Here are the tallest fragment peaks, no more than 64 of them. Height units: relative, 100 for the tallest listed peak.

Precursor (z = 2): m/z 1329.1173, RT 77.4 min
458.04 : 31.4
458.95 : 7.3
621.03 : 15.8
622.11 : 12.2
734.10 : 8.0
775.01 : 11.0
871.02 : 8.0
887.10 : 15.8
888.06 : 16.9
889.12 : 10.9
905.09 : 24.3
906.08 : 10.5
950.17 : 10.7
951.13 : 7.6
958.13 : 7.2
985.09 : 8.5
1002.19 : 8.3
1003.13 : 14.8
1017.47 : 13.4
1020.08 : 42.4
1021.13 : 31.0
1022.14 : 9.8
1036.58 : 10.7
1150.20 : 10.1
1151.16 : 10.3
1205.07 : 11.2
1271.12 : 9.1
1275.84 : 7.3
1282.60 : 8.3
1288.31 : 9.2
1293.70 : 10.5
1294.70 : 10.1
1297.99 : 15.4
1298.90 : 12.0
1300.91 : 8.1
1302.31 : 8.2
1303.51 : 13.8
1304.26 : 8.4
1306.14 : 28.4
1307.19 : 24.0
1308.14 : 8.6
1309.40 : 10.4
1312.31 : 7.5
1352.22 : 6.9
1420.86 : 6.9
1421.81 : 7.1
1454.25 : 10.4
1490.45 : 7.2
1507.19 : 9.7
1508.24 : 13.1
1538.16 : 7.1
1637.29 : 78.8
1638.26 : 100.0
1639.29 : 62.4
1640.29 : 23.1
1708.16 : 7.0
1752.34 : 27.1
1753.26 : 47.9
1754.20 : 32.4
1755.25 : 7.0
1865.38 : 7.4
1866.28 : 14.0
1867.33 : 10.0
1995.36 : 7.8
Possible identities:
1. GDQTNFEIDPSFGVEASELYPDVK (probable)
Molecular formula: C118H173N27O43
Intensity explained: 28%
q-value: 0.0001
Residues the ladder does not order: G1-I8, P10-V14, E15-A16, S17-E18, P21-K24
Annotated peaks:
mz,ion
458.04,y4+
458.95,y4+ M+1
621.03,y5+
734.10,y6+
775.01,b7-NH3+
887.10,b8-H2O+
888.06,b8-NH3+
889.12,b8-NH3+ M+1
905.09,b8+
906.08,b8+ M+1
950.17,y8+
951.13,y8+ M+1
1002.19,b9-H2O+
1003.13,b9-NH3+
1020.08,b9+
1150.20,y10+
1288.31,y12-H2O+
1490.45,b14-NH3+
1507.19,b14+
1752.34,y16+

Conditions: The digesting enzyme was trypsin. Frag. method: CID. The fragment scans are low resolution (about ±0.5 m/z).